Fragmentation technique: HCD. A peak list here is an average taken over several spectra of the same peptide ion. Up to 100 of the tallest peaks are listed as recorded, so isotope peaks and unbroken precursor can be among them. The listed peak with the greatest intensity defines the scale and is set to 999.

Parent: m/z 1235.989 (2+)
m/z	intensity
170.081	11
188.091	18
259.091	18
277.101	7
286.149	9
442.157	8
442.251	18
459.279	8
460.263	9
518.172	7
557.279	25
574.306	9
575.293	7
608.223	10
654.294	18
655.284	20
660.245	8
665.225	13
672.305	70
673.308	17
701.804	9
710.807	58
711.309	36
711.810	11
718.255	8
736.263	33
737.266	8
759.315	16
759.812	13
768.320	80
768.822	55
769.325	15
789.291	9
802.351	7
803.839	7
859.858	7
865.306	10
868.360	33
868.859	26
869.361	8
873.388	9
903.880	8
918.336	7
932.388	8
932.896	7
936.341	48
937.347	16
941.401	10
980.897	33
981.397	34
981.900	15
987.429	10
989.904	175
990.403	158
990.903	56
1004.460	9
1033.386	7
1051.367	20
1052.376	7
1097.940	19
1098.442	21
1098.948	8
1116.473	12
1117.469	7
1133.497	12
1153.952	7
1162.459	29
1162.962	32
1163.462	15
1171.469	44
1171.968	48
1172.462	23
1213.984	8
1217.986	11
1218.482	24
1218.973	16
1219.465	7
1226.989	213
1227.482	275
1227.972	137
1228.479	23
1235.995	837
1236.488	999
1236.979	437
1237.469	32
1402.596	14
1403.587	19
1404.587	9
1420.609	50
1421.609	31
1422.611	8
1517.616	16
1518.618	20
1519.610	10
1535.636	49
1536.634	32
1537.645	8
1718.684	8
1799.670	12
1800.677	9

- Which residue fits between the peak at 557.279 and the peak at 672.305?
  Gap: 115.026 | Match: aspartate (D) | Residue mass: 115.027

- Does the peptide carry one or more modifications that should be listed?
  No modifications to list.

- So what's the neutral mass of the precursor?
  Neutral mass = 2 × (m/z − 1.00728) = 2469.963 Da.

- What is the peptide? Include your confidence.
  ERRDDFANETADDAEAGDSEEE, probability 0.99

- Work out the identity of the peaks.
  277.101	y2 +EE
665.225	y6
736.263	y7 +A
865.306	y8 +E
936.341	y9 +A
1051.367	y10 +D
1799.670	y17
1171.469	y21²⁺
286.149	b2 +ER
442.251	b3 +R
557.279	b4 +D
672.305	b5 +D
1004.460	b8 +FAN
1133.497	b9 +E
1420.609	b12 +TAD
710.807	b12²⁺
1535.636	b13 +D
768.320	b13²⁺
803.839	b14²⁺ +A
868.360	b15²⁺ +E
903.880	b16²⁺ +A
932.388	b17²⁺ +G
989.904	b18²⁺ +D
1097.940	b20²⁺ +SE
1162.459	b21²⁺ +E
259.091	y2-H2O
718.255	y7-H2O
918.336	y9-H2O
654.294	b5-H2O
655.284	b5-NH3
802.351	b6-NH3
873.388	b7-NH3
987.429	b8-NH3
1116.473	b9-NH3
1402.596	b12-H2O
1403.587	b12-NH3
701.804	b12-H2O²⁺
1517.616	b13-H2O
1518.618	b13-NH3
759.315	b13-H2O²⁺
1718.684	b15-NH3
980.897	b18-H2O²⁺
1226.989	precursor-H2O²⁺
1235.995	precursor²⁺
673.308	b5 isotope
711.309	b12²⁺ isotope
711.810	b12²⁺ 2nd isotope
737.266	y7 isotope
759.812	b13-H2O²⁺ isotope
768.822	b13²⁺ isotope
769.325	b13²⁺ 2nd isotope
868.859	b15²⁺ isotope
869.361	b15²⁺ 2nd isotope
932.896	b17²⁺ isotope
937.347	y9 isotope
981.397	b18-H2O²⁺ isotope
981.900	b18-H2O²⁺ 2nd isotope
990.403	b18²⁺ isotope
990.903	b18²⁺ 2nd isotope
1052.376	y10 isotope
1098.442	b20²⁺ isotope
1098.948	b20²⁺ 2nd isotope
1117.469	b9-NH3 isotope
1162.962	b21²⁺ isotope
1163.462	b21²⁺ 2nd isotope
1171.968	y21²⁺ isotope
1172.462	y21²⁺ 2nd isotope
1227.482	precursor-H2O²⁺ isotope
1227.972	precursor-H2O²⁺ 2nd isotope
1228.479	precursor-H2O²⁺ 3rd isotope
1236.488	precursor²⁺ isotope
1236.979	precursor²⁺ 2nd isotope
1237.469	precursor²⁺ 3rd isotope
1404.587	b12-NH3 isotope
1421.609	b12 isotope
1422.611	b12 2nd isotope
1519.610	b13-NH3 isotope
1536.634	b13 isotope
1537.645	b13 2nd isotope
1800.677	y17 isotope

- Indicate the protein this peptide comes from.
  Small ribosomal subunit protein bS6 (rpsF, P02358), residues 111 to 132.